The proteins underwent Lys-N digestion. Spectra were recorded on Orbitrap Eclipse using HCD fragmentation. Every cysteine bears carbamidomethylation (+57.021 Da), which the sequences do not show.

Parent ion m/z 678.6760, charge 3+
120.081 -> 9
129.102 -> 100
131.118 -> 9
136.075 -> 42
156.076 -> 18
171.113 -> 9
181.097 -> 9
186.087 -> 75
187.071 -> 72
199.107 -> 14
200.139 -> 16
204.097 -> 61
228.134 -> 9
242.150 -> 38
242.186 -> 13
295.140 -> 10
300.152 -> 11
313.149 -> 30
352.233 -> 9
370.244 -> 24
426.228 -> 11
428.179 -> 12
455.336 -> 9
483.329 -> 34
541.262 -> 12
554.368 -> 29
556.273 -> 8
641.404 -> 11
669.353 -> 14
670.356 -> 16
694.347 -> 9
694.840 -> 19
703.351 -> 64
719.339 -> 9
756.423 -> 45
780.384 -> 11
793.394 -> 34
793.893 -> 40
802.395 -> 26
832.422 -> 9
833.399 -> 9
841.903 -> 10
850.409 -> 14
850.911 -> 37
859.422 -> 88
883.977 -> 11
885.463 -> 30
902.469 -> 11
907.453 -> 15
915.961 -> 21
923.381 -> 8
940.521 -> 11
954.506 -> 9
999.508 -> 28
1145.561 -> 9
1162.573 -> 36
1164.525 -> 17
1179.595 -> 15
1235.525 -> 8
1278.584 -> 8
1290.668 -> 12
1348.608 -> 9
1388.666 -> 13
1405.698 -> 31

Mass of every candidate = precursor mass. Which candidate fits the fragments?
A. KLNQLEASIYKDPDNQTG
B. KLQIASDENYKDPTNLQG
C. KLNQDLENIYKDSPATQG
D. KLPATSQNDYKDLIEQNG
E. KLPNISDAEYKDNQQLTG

Which one? B, KLQIASDENYKDPTNLQG. Counting the matched b and y ions gives 2 for A, 17 for B, 3 for C, 1 for D and 1 for E.

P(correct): 0.99
Assigned peaks: imm(Y) = 136.075; int(PT-CO) = 171.113; int(PT-H2O) = 181.097; y2-H2O = 186.087; y2-NH3 = 187.071; int(PT) = 199.107; int(NL-CO) = 200.139; y2 = 204.097; int(NL) = 228.134; int(LQ) = 242.150; b2 = 242.186; int(PTN-H2O) = 295.140; y3-NH3 = 300.152; int(PTN) = 313.149; b3-H2O = 352.233; b3 = 370.244; int(DPTN) = 428.179; a4 = 455.336; b4 = 483.329; b5 = 554.368; b6 = 641.404; b12-H2O++ = 694.347; b12-NH3++ = 694.840; b12++ = 703.351; b7 = 756.423; b14-H2O++ = 793.394; b14-NH3++ = 793.893; b14++ = 802.395; b15-H2O++ = 850.409; b15-NH3++ = 850.911; b15++ = 859.422; b8 = 885.463; b16-NH3++ = 907.453; b16++ = 915.961; b9 = 999.508; b10 = 1162.573; y11 = 1278.584; b11 = 1290.668; b12-NH3 = 1388.666; b12 = 1405.698